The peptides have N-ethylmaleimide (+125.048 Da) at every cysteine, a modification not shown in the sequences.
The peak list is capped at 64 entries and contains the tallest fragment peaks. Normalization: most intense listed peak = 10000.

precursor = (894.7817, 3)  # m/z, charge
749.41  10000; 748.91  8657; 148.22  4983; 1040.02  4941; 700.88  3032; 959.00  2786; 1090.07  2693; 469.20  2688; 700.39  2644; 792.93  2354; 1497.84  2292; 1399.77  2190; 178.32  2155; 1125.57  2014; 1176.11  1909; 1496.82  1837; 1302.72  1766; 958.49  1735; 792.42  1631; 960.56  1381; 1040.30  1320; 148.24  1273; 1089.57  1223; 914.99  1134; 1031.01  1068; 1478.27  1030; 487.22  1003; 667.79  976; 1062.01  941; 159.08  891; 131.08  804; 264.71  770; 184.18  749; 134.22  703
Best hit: SASSTAVYSSSASPPPSASPVFLSNRK
Match confidence: 90%
Other candidates: none
Molecular formula: C116H184N32O41 | Monoisotopic mass: 2681.3297 Da | Precursor mass error: -2.4 ppm | Backbone bonds with an ion: 10 of 26 | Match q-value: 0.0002 | Taxon: Rhodotorula toruloides | Measured neutral mass: 2681.323 Da | Order not fixed by the main ion series: S1-A2, S3-A6, S10-A12, P16-S19, P20-K27
Interpreted peaks: 131.08 = a2 | 159.08 = b2 | 487.22 = b6-H2O | 700.39 = y13^2+ | 748.91 = y14^2+ | 749.41 = y14^2+ M+1 | 792.42 = y15^2+ | 792.93 = y15^2+ M+1 | 914.99 = y18^2+ | 958.49 = y19^2+ | 959.00 = y19^2+ M+1 | 960.56 = y8 | 1031.01 = y20-H2O^2+ | 1040.02 = y20^2+ | 1089.57 = y21^2+ | 1090.07 = y21^2+ M+1 | 1302.72 = y12 | 1399.77 = y13 | 1496.82 = y14

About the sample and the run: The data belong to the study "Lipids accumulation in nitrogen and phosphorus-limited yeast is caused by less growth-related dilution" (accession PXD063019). The study's record names Yarrowia lipolytica and Rhodotorula toruloides. Sample details: strain: IFO0880; material: cells; method: label-free data-dependent acquisition, Orbitrap Fusion Lumos. Protease for the digest: trypsin. The data were collected using HCD fragmentation.